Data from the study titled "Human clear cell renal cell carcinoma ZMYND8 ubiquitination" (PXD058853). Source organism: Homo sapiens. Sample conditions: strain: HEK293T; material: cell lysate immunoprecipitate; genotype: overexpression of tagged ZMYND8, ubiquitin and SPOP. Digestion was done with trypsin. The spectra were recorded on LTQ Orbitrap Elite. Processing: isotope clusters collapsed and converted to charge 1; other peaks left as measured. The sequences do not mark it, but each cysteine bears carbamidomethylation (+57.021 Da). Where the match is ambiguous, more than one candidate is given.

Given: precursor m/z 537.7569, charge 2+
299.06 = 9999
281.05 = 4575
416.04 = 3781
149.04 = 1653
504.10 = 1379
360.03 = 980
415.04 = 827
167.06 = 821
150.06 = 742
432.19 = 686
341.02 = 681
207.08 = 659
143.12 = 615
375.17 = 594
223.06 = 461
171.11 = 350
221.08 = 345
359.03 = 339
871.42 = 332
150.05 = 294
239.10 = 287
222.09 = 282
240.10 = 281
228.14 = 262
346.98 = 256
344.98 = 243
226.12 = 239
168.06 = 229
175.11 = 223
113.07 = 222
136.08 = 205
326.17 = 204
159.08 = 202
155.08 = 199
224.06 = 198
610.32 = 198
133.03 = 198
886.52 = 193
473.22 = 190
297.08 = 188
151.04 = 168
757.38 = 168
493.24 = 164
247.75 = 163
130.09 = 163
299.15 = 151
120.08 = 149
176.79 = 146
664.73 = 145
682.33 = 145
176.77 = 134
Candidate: GIGMGNIGPAGM
Match confidence: 85%
Mods: none
Calculated monoisotopic mass: 1073.4998 Da
Precursor error: -0.5 ppm
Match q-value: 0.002
Source protein: Heterogeneous nuclear ribonucleoprotein M (HNRNPM, P52272)
Protein positions: 323-334
Taxon: Homo sapiens
Neutral mass: 1073.499 Da
Residues the ladder does not order: G1-I2, M4-I7, P9-A10
Identified fragments: y1 at 150.06, y5 at 432.19, y2 at 207.08, a2 at 143.12, y4 at 375.17, b2 at 171.11, b3 at 228.14, b8-H2O at 682.33